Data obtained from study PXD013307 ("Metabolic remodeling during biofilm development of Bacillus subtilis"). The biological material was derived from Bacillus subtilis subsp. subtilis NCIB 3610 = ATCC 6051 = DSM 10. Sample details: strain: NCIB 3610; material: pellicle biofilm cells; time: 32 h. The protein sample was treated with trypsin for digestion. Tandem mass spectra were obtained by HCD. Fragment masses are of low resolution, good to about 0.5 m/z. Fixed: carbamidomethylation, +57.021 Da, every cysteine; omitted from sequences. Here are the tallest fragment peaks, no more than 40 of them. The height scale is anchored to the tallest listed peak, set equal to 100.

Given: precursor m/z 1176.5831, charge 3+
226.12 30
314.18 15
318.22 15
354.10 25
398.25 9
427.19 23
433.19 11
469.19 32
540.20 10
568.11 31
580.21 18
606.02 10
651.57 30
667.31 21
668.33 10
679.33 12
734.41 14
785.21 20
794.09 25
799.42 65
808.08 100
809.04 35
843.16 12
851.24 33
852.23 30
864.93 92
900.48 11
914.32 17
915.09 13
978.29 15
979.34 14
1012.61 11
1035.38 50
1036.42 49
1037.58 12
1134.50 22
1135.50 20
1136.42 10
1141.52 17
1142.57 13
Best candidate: AVVQIHHGGIECPSELVPQQDVVGPSDVFDNGK
Certainty: very strong, 99%
Modifications: only the fixed ones | Elemental formula: C153H239N43O51S | Calculated monoisotopic mass: 3526.7151 Da | Precursor error: +3.5 ppm | Matched intensity: 47% | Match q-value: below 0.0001 | Organism: Bacillus subtilis | Precursor neutral mass: 3526.727 Da
Peak annotations:
226.12 30 none
314.18 15 none
318.22 15 y3
354.10 25 none
398.25 9 b4
427.19 23 none
433.19 11 y4
469.19 32 none
540.20 10 none
568.11 31 y11(2+)
580.21 18 y5
606.02 10 none
651.57 30 b12(2+)
667.31 21 none
668.33 10 none
679.33 12 y6
734.41 14 none
785.21 20 b7
794.09 25 y7
799.42 65 none
808.08 100 b15(2+)
809.04 35 none
843.16 12 none
851.24 33 y16(2+)
852.23 30 none
864.93 92 none
900.48 11 none
914.32 17 b17(2+)
915.09 13 none
978.29 15 y9
979.34 14 none
1012.61 11 b10
1035.38 50 y10
1036.42 49 none
1037.58 12 none
1134.50 22 y11
1135.50 20 y11 iso1
1136.42 10 none
1141.52 17 b11
1142.57 13 b11 iso1